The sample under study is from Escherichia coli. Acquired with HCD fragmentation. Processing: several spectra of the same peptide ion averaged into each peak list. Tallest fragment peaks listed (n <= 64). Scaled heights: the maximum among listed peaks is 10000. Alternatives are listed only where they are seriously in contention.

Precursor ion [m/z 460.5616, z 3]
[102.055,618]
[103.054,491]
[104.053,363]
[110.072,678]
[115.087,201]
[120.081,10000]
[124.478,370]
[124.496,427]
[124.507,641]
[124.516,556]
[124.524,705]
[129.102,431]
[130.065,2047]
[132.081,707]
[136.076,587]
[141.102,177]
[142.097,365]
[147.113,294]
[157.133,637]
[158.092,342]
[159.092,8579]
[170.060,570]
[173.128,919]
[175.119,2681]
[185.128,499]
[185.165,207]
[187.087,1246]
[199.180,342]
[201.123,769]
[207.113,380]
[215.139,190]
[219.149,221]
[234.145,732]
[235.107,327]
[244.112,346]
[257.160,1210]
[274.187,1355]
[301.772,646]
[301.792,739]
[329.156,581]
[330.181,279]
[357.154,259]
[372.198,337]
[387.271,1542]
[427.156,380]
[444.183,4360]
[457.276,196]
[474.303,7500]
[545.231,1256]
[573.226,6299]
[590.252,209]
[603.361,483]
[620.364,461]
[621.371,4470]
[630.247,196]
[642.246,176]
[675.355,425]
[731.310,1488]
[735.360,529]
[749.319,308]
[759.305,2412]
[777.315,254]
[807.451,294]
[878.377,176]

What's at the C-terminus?
It is arginine (R).

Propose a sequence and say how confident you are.
RGDDEWFSIVR
Estimated probability: 99%

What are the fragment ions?
175.119 y1 | 274.187 y2 | 387.271 y3 | 474.303 y4 | 621.371 y5 | 807.451 y6 | 329.156 b3 | 444.183 b4 | 573.226 b5 | 759.305 b6 | 158.092 y1-NH3 | 257.160 y2-NH3 | 457.276 y4-NH3 | 603.361 y5-H2O | 427.156 b4-NH3 | 545.231 b9-NH3 2+ | 731.310 a6 | 173.128 int. SI-CO | 201.123 int. SI | 207.113 int. FS-CO | 235.107 int. FS | 102.055 imm E | 120.081 imm F | 159.092 imm W

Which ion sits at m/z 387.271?
m/z: 387.271 | Ion: y3 | Description: the last 3 residues (IVR), charge 1+

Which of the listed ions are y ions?
y1, y2, y3, y4, y5 and y6.